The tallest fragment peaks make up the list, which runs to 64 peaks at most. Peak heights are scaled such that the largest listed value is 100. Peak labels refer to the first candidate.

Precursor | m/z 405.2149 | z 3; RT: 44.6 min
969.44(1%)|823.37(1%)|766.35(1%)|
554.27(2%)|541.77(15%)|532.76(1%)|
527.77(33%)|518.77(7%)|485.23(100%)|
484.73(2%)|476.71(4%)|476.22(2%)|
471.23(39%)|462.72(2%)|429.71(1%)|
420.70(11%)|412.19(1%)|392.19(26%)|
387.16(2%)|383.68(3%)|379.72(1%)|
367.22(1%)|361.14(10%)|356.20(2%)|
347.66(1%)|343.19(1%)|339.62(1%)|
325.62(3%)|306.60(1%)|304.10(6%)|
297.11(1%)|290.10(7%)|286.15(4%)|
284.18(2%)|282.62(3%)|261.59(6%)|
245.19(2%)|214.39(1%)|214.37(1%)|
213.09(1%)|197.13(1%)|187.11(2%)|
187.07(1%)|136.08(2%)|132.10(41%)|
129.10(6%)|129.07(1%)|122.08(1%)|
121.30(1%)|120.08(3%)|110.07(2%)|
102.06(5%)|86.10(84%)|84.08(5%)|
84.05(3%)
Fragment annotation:
| m/z | ion |
|---|---|
| 132.10 | y1 +L |
| 245.19 | y2 +L |
| 286.15 | b2 +RE |
| 392.19 | b6^2 |
| 420.70 | b7^2 +G |
| 969.44 | b8 +E |
| 485.23 | b8^2 |
| 541.77 | b9^2 +L |
| 554.27 | b4-NH3 |
| 766.35 | b6-NH3 |
| 383.68 | b6-NH3^2 |
| 823.37 | b7-NH3 |
| 412.19 | b7-NH3^2 |
| 476.22 | b8-H2O^2 |
| 476.71 | b8-NH3^2 |
| 532.76 | b9-H2O^2 |
| 187.07 | GE internal |
| 213.09 | PD internal |
| 84.05 | immonium E-H2O |
| 86.10 | immonium L/I |
| 102.06 | immonium E |
Putative peptide: REREPDGELL
Confidence: almost certain, 99%
Modified residues: none; Formula: C50H84N16O19; Bonds covered: 5 of 9; From protein: OTU domain-containing protein 7B (OTUD7B, Q6GQQ9); Location: 830-839; Protein's organism: Homo sapiens; Precursor neutral mass: 1212.623 Da; Order not shown by the fragments: R1-E2, R3-D6

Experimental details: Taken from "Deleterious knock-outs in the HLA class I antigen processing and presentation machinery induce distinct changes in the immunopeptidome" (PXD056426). The sample under study is from Homo sapiens. Recorded for this sample: strain: HAP1; material: cultured cells; extract: HLA class I immunopeptides (W6/32 immunoprecipitation). No protease digestion was performed before the peptides were measured. The spectra come from Q Exactive HF, and fragmentation was by HCD.